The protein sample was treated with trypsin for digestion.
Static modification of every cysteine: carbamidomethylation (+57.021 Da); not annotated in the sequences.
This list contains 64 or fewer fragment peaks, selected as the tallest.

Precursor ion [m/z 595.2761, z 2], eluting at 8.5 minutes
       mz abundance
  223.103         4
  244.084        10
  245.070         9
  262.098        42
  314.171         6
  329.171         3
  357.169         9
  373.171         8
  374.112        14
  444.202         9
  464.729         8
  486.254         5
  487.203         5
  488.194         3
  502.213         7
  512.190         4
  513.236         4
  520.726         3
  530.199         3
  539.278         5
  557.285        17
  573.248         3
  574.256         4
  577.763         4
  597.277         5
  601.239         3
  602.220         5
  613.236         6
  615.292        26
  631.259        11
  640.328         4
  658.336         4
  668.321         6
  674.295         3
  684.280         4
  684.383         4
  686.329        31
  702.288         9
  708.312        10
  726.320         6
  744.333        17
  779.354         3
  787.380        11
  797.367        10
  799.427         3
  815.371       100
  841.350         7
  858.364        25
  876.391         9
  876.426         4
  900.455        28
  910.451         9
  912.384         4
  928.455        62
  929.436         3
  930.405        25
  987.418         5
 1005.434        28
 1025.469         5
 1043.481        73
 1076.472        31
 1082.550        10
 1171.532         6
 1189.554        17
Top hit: IAEKDEEIDQ
Confidence: 0.50
Other contenders: IAEKDEELDQ [0.50]
Leucine and isoleucine cannot be told apart here.
Peaks accounted for under the best match:
245.070  y2-NH3
262.098  y2
314.171  b3
357.169  y3-H2O
373.171  internal-EKD
444.202  internal-AEKD
464.729  b8++
487.203  y4-NH3
502.213  internal-EKDE
513.236  b9-H2O++
539.278  b5-H2O
557.285  b5
658.336  a6
668.321  b6-H2O
686.329  b6
787.380  a7
797.367  b7-H2O
815.371  b7
858.364  y7-H2O
876.391  y7
900.455  a8
910.451  b8-H2O
928.455  b8
987.418  y8-H2O
1005.434  y8
1025.469  b9-H2O
1043.481  b9
1076.472  y9
1189.554  prec